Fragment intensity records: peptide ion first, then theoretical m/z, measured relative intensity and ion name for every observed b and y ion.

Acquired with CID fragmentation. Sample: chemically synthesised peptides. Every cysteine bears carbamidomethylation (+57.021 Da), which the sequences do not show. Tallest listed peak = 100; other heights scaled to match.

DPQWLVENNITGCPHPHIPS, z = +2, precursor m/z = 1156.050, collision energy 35
453.246 2 (y4); 527.225 4 (b4); 550.298 7 (y5); 608.301 1 (y11(2+)); 640.309 12 (b5); 687.357 3 (y6)
722.344 2 (y13(2+)); 739.377 13 (b6); 784.410 13 (y7); 836.399 1 (y15(2+)); 868.420 10 (b7); 881.404 2 (b15(2+))
892.941 4 (y16(2+)); 944.441 6 (y8); 982.463 4 (b8); 985.981 17 (y17(2+)); 998.460 25 (b17(2+)); 1001.462 18 (y9)
1050.010 20 (y18(2+)); 1055.002 43 (b18(2+)); 1096.506 9 (b9); 1098.536 100 (y19(2+)); 1102.510 32 (y10); 1103.529 18 (b19(2+))
1209.590 12 (b10); 1215.594 7 (y11); 1310.638 6 (b11); 1329.637 11 (y12); 1367.659 3 (b12); 1443.680 17 (y13)
1527.690 7 (b13); 1572.722 23 (y14); 1671.791 16 (y15); 1761.801 9 (b15); 1784.875 6 (y16); 1970.954 2 (y17)

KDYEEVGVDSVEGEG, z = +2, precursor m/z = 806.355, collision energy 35
244.129 1 (b2); 262.103 3 (y3); 391.146 10 (y4); 407.193 2 (b3); 490.214 5 (y5); 518.235 5 (b9(2+))
536.235 10 (b4); 577.246 9 (y6); 611.285 2 (b11(2+)); 665.278 29 (b5); 675.807 12 (b12(2+)); 692.273 44 (y7)
704.317 6 (b13(2+)); 764.346 94 (b6); 768.839 86 (b14(2+)); 791.342 6 (y8); 821.368 8 (b7); 848.363 63 (y9)
920.436 100 (b8); 947.432 30 (y10); 1035.463 20 (b9); 1076.474 15 (y11); 1122.495 6 (b10); 1205.517 3 (y12)
1221.563 38 (b11); 1350.606 27 (b12); 1368.580 1 (y13); 1407.627 7 (b13)

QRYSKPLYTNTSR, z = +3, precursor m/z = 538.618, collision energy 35
175.119 7 (y1); 262.151 3 (y2); 268.135 7 (b4(2+)); 285.167 8 (b2); 332.182 3 (b5(2+)); 363.199 8 (y3)
380.709 11 (b6(2+)); 437.251 21 (b7(2+)); 448.230 11 (b3); 476.248 72 (y8(2+)); 477.242 36 (y4); 518.782 38 (b8(2+))
569.306 3 (b9(2+)); 578.289 69 (y5); 583.812 3 (y10(2+)); 626.328 3 (b10(2+)); 663.357 87 (b5); 665.344 20 (y11(2+))
676.852 3 (b11(2+)); 720.367 7 (b12(2+)); 741.353 100 (y6); 743.394 16 (y12(2+)); 760.410 3 (b6); 854.437 16 (y7)
873.494 5 (b7); 951.489 13 (y8)

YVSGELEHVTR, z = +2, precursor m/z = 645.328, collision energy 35
263.139 10 (b2); 276.167 8 (y2); 350.171 4 (b3); 375.235 9 (y3); 377.714 3 (y6(2+)); 407.193 1 (b4)
442.235 4 (y7(2+)); 458.214 2 (b8(2+)); 470.746 12 (y8(2+)); 512.294 44 (y4); 514.262 100 (y9(2+)); 536.235 7 (b5)
558.272 4 (b10(2+)); 563.796 16 (y10(2+)); 754.421 32 (y6); 778.362 5 (b7); 883.463 8 (y7); 915.421 8 (b8)
940.485 19 (y8); 1014.489 10 (b9); 1027.517 86 (y9); 1115.537 7 (b10); 1126.585 2 (y10)

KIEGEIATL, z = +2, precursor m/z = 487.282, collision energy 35
214.629 4 (b4(2+)); 233.150 56 (y2); 242.186 12 (b2); 304.187 16 (y3); 371.229 20 (b3); 417.271 33 (y4)
421.735 80 (b8(2+)); 428.250 5 (b4); 546.313 2 (y5); 557.293 46 (b5); 603.335 12 (y6); 670.377 37 (b6)
732.377 8 (y7); 741.414 76 (b7); 842.462 100 (b8)

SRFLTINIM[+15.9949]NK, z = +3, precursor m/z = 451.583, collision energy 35
147.113 3 (y1); 244.140 2 (b2); 261.156 13 (y2); 303.174 17 (b5(2+)); 318.163 45 (y5(2+)); 359.716 42 (b6(2+))
374.705 35 (y6(2+)); 391.209 4 (b3); 408.191 47 (y3); 416.737 26 (b7(2+)); 425.229 10 (y7(2+)); 473.279 19 (b8(2+))
504.293 11 (b4); 521.275 28 (y4); 546.797 5 (b9(2+)); 555.305 3 (y9(2+)); 603.819 4 (b10(2+)); 605.341 37 (b5)
635.318 100 (y5); 718.425 24 (b6); 748.402 4 (y6); 832.468 6 (b7)

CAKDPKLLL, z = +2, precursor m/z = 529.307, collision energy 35
232.075 4 (b2); 245.186 18 (y2); 286.628 1 (b5(2+)); 349.726 2 (y6(2+)); 350.676 3 (b6(2+)); 358.270 2 (y3)
360.170 3 (b3); 407.218 17 (b7(2+)); 413.773 11 (y7(2+)); 449.292 29 (y8(2+)); 463.760 100 (b8(2+)); 475.197 74 (b4)
486.365 8 (y4); 572.250 1 (b5); 583.418 60 (y5); 698.445 5 (y6); 700.345 5 (b6); 813.429 30 (b7)
826.540 12 (y7); 926.513 4 (b8)

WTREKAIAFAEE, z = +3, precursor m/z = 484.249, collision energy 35
148.060 8 (y1); 277.103 3 (y2); 348.140 1 (y3); 443.251 3 (b7(2+)); 444.235 3 (b3); 552.303 8 (b9(2+))
573.278 1 (b4); 587.822 32 (b10(2+)); 652.343 100 (b11(2+))

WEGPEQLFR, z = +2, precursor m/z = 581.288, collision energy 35
175.119 3 (y1); 316.129 26 (b2); 322.187 13 (y2); 373.151 4 (b3); 423.727 7 (y7(2+)); 435.271 9 (y3)
563.330 17 (y4); 599.246 2 (b5); 692.373 2 (y5); 727.305 1 (b6); 789.425 11 (y6); 840.389 3 (b7)
846.447 100 (y7); 975.489 5 (y8); 987.457 2 (b8)

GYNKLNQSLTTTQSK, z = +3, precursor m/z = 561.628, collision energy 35
221.092 3 (b2); 234.145 3 (y2); 333.177 5 (y6(2+)); 345.682 2 (b6(2+)); 362.203 3 (y3); 389.719 3 (y7(2+))
409.711 12 (b7(2+)); 433.235 3 (y8(2+)); 453.227 19 (b8(2+)); 463.230 19 (b4); 497.264 3 (y9(2+)); 509.769 41 (b9(2+))
576.314 5 (b5); 610.828 9 (y11(2+)); 661.341 3 (b12(2+)); 665.346 100 (y6); 674.875 3 (y12(2+)); 690.357 5 (b6)
725.370 9 (b13(2+)); 731.897 28 (y13(2+)); 768.886 5 (b14(2+)); 778.430 17 (y7); 818.416 5 (b7); 865.463 10 (y8)
905.448 5 (b8); 1018.532 5 (b9)

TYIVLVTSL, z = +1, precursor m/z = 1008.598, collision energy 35
378.202 9 (b3); 477.271 9 (b4); 532.334 7 (y5); 590.355 41 (b5); 631.403 7 (y6); 689.423 98 (b6)
744.487 9 (y7); 790.471 57 (b7); 877.503 100 (b8)

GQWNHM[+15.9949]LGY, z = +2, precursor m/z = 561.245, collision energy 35
182.081 22 (y1); 186.087 12 (b2); 239.103 47 (y2); 352.187 5 (y3); 372.167 6 (b3); 442.198 12 (b7(2+))
468.705 50 (y7(2+)); 470.708 58 (b8(2+)); 486.210 4 (b4); 499.222 5 (y4); 532.735 5 (y8(2+)); 623.268 5 (b5)
636.281 13 (y5); 750.324 21 (y6); 770.304 11 (b6); 883.388 100 (b7); 936.403 53 (y7); 940.409 53 (b8)

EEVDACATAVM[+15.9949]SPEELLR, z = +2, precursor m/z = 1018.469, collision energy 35
358.161 1 (b3); 401.287 4 (y3); 473.188 2 (b4); 530.330 5 (y4); 544.225 4 (b5); 659.372 3 (y5)
666.845 4 (y12(2+)); 704.256 6 (b6); 746.860 4 (y13(2+)); 756.425 49 (y6); 775.293 11 (b7); 782.379 3 (y14(2+))
839.892 3 (y15(2+)); 843.457 80 (y7); 876.340 12 (b8); 889.427 4 (y16(2+)); 947.378 28 (b9); 990.492 100 (y8)
1046.446 19 (b10); 1089.561 82 (y9); 1160.598 56 (y10); 1193.481 24 (b11); 1261.646 42 (y11); 1280.513 14 (b12)
1332.683 28 (y12); 1492.713 22 (y13); 1506.609 2 (b14); 1563.750 7 (y14); 1635.651 3 (b15); 1678.777 6 (y15)
1748.735 4 (b16); 1861.819 10 (b17)

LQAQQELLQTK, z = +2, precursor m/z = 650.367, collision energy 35
242.150 29 (b2); 248.160 11 (y2); 313.187 9 (b3); 376.219 17 (y3); 441.246 6 (b4); 489.303 28 (y4)
529.796 6 (y9(2+)); 569.304 6 (b5); 593.825 10 (y10(2+)); 602.387 16 (y5); 698.347 6 (b6); 731.430 18 (y6)
811.431 13 (b7); 859.488 26 (y7); 924.515 16 (b8); 987.547 21 (y8); 1052.573 15 (b9); 1058.584 100 (y9)
1153.621 6 (b10)